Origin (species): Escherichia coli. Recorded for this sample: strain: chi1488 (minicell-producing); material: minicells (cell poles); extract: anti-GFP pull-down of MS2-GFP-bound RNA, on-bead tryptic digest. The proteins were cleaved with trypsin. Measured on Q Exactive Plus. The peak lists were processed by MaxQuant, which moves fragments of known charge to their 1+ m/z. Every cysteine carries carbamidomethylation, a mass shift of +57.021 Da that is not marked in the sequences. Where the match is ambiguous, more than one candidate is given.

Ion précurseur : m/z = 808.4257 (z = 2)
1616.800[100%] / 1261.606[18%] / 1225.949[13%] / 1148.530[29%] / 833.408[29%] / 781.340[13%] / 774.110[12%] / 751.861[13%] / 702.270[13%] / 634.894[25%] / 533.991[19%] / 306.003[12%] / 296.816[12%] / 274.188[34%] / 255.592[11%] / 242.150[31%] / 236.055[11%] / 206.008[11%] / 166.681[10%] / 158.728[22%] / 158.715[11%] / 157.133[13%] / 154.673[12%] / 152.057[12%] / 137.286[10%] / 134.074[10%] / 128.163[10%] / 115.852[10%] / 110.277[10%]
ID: AIGIISNNPEFADVR
ID confidence: high
Molecular formula: C71H114N20O23 | Calculated mass: 1614.8366 Da | Precursor mass error: +0.2 ppm | Share of listed intensity explained: 29% | Protein's organism: Escherichia coli | Order not shown by the fragments: A1-G3, S6-N8, P9-D13, V14-R15
Marked peaks:
1616.800[100%] "unknown" / 1261.606[18%] "y11" / 1225.949[13%] "unknown" / 1148.530[29%] "y10" / 833.408[29%] "y7" / 781.340[13%] "unknown" / 774.110[12%] "unknown" / 751.861[13%] "unknown" / 702.270[13%] "unknown" / 634.894[25%] "unknown" / 533.991[19%] "unknown" / 306.003[12%] "unknown" / 296.816[12%] "unknown" / 274.188[34%] "y2" / 255.592[11%] "unknown" / 242.150[31%] "b3" / 236.055[11%] "unknown" / 206.008[11%] "unknown" / 166.681[10%] "unknown" / 158.728[22%] "unknown" / 158.715[11%] "unknown" / 157.133[13%] "a2" / 154.673[12%] "unknown" / 152.057[12%] "unknown" / 137.286[10%] "unknown" / 134.074[10%] "unknown" / 128.163[10%] "unknown" / 115.852[10%] "unknown" / 110.277[10%] "unknown"